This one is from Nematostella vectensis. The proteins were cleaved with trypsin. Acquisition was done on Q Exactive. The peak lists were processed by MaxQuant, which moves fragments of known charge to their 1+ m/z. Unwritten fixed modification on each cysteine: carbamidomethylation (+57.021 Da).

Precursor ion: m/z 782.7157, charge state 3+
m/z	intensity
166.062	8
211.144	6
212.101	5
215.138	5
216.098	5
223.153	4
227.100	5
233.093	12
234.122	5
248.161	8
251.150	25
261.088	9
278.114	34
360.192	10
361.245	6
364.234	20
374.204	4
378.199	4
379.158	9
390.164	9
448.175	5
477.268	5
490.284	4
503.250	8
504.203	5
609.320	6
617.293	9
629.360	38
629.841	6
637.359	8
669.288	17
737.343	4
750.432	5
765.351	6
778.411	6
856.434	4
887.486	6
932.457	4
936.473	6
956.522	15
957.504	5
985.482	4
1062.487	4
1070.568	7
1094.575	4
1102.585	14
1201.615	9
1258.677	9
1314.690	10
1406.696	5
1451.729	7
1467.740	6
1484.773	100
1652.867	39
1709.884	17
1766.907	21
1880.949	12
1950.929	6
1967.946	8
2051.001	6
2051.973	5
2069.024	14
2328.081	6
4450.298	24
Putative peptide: YNTSNGGPAPEGVTNHIFELTK
Confidence: 0.99
Not ruled out: -
Mods: none | Mass error: -1.5 ppm | Intensity explained: 59% | Bonds covered: 16 of 21 | Protein match: phosphoglucomutase (alpha-D-glucose-1,6-bisphosphate-dependent) (NEMVEDRAFT_v1g235307, A7SDH5) | Protein positions: 130-151 | Species: Nematostella vectensis | Observed mass: 2345.125 Da | Order taken from the database: Y1-N2, P10-E11, G12-V13, T14-N15, T21-K22
Annotation: 248.161 (y2); 361.245 (y3); 490.284 (y4); 637.359 (y5); 750.432 (y6); 887.486 (y7); 1102.585 (y9); 1258.677 (y11); 629.841 (y11(2+)); 1484.773 (y13); 778.411 (y14(2+)); 1652.867 (y15); 1709.884 (y16); 1766.907 (y17); 1880.949 (y18); 1967.946 (y19); 2069.024 (y20); 278.114 (b2); 379.158 (b3); 1467.740 (y13-NH3); 932.457 (y18-NH3(2+)); 1950.929 (y19-NH3); 2051.001 (y20-H2O); 2051.973 (y20-NH3); 261.088 (b2-NH3); 448.175 (b4-H2O); 212.101 (GGP internal); 215.138 (LT internal); 216.098 (NT internal); 223.153 (HI-CO internal); 227.100 (PE internal); 251.150 (HI internal)